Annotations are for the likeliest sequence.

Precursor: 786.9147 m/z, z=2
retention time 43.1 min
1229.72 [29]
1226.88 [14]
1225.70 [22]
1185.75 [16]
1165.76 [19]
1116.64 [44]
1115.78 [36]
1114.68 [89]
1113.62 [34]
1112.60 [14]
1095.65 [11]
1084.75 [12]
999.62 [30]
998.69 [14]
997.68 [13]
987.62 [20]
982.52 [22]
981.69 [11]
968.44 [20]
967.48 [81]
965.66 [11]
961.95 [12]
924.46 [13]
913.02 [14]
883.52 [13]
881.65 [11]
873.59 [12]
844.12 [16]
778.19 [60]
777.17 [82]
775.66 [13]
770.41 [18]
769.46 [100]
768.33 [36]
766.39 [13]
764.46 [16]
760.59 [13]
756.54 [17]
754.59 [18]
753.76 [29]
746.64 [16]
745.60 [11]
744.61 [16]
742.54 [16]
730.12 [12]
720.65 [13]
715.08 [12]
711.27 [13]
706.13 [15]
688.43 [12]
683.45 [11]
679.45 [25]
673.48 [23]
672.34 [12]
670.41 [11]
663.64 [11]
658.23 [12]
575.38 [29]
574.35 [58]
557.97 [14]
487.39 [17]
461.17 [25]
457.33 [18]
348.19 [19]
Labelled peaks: 348.19 [y3 +NSK], 461.17 [y4 +L], 574.35 [y5 +L], 673.48 [y6 +V], 744.61 [y7 +A], 873.59 [y8 +E], 987.62 [y9 +N], 1116.64 [y10 +E], 1229.72 [y11 +L], 679.45 [y12++ +Q], 730.12 [y13++ +T], 457.33 [b4], 999.62 [b9], 1112.60 [b10 +L], 1225.70 [b11 +L], 883.52 [b8-NH3], 982.52 [b9-NH3], 1095.65 [b10-NH3], 672.34 [a6], 575.38 [y5 M+1], 1226.88 [b11 M+1]
Candidates:
1. NTQLENEAVLLNSK - confident, 99%
Modifications: none | Error: -0.4 ppm | Backbone bonds with an ion: 11 of 13 | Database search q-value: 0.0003 | Measured neutral mass: 1571.815 Da

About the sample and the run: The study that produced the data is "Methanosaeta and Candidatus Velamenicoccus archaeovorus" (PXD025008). Protein cleavage by trypsin. How were the spectra acquired? On LTQ Orbitrap Velos, using CID. Fragment masses are of low resolution, good to about 0.5 m/z.